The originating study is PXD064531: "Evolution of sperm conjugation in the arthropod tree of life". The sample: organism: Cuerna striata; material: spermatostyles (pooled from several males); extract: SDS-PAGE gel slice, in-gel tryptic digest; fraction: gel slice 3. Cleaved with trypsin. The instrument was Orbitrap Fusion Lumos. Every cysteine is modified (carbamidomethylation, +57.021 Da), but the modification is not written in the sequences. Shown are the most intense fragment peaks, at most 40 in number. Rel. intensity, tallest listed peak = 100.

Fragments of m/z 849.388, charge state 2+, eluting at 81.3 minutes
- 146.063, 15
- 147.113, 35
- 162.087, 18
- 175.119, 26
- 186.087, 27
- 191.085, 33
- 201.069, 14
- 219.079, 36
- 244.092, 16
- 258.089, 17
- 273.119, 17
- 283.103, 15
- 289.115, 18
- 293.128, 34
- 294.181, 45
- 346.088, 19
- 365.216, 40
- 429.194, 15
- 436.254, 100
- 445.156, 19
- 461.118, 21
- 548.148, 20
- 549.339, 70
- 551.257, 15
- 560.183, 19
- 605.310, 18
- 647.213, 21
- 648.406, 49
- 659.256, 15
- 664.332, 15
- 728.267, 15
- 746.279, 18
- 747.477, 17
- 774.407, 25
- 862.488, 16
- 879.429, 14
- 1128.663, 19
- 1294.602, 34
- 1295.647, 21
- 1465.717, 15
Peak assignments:
| m/z | ion |
|---|---|
| 436.254 | y4 |
| 549.339 | y5 |
| 648.406 | y6 |
| 294.181 | y2 |
| 365.216 | y3 |
| 219.079 | b2 |
| 147.113 | y1 |
| 1294.602 | y12 |
| 191.085 | a2 |
| 186.087 | int(GQ) |
| 445.156 | int(DDDV) |
| 346.088 | int(DDD) |
| 258.089 | b3-18 |
| 273.119 | int(SGQ) |
| 747.477 | y7 |
| 429.194 | int(DDVV) |
| 201.069 | b2-18 |
Top hit: MSGQSDDDDVVIAAFK - 99%
Elemental formula: C71H112N18O28S; Calculated mass: 1696.7614 Da; Explained intensity: 58%; Bonds covered: 9 of 15; Protein match: EF-hand domain-containing protein (g.14571, A0A1B6F9K6); Precursor neutral mass: 1696.761 Da; Order taken from the database: M1-S2, G3-Q4, S5-D9